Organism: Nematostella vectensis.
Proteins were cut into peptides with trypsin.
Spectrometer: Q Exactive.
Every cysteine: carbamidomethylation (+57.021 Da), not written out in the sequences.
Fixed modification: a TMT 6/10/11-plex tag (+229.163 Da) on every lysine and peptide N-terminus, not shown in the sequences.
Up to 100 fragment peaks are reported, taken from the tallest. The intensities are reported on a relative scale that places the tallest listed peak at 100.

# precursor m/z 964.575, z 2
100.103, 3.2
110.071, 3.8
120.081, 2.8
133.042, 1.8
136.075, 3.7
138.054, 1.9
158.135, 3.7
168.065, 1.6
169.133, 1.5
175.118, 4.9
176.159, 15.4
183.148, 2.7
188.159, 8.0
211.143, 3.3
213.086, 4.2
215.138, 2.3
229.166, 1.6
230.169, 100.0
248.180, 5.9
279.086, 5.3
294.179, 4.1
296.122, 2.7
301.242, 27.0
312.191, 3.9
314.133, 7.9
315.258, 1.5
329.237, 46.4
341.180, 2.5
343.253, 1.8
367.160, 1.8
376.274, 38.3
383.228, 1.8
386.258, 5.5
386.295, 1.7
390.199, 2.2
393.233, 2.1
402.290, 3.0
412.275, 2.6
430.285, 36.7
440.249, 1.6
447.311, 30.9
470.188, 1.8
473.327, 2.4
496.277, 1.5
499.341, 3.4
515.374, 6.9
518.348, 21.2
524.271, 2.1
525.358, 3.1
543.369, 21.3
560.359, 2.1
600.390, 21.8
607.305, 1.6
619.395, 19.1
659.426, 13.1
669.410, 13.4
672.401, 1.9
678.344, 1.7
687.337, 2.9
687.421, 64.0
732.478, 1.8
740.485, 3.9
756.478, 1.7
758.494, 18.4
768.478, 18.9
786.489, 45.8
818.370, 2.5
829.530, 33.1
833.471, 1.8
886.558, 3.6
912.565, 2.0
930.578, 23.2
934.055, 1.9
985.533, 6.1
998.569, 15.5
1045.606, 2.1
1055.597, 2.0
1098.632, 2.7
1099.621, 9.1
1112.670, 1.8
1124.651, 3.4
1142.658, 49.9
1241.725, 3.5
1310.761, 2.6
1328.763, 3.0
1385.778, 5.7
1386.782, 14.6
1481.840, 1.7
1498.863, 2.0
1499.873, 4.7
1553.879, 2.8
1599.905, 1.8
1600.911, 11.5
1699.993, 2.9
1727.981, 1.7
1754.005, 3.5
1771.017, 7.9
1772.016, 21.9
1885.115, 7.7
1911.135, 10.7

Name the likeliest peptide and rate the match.
VTLGSVPDTPLTAAK, 0.99

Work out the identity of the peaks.
y1 +K	376.274
y2 +A	447.311
y3 +A	518.348
y4 +T	619.395
y5 +L	732.478
y6 +P	829.530
y7 +T	930.578
y8 +D	1045.606
y9 +P	1142.658
y10 +V	1241.725
y11 +S	1328.763
y12 +G	1385.778
y13 +L	1498.863
y14 +T	1599.905
b1 +V	329.237
b2 +T	430.285
b3 +L	543.369
b4 +G	600.390
b5 +S	687.421
b6 +V	786.489
b8 +PD	998.569
b9 +T	1099.621
b13	1481.840
y7-H2O	912.565
y9-H2O	1124.651
b2-H2O	412.275
b3-H2O	525.358
b5-H2O	669.410
b6-H2O	768.478
a1	301.242
a2	402.290
a3	515.374
a5	659.426
a6	758.494
int. PL-CO	183.148
int. PL	211.143
int. PD	213.086
int. TL	215.138
int. TPL-H2O	294.179
int. PDT-H2O	296.122
int. TPL	312.191
int. PDT	314.133
int. GSVP	341.180
int. PLTA	383.228
int. PDTPL	524.271
whole tag	230.169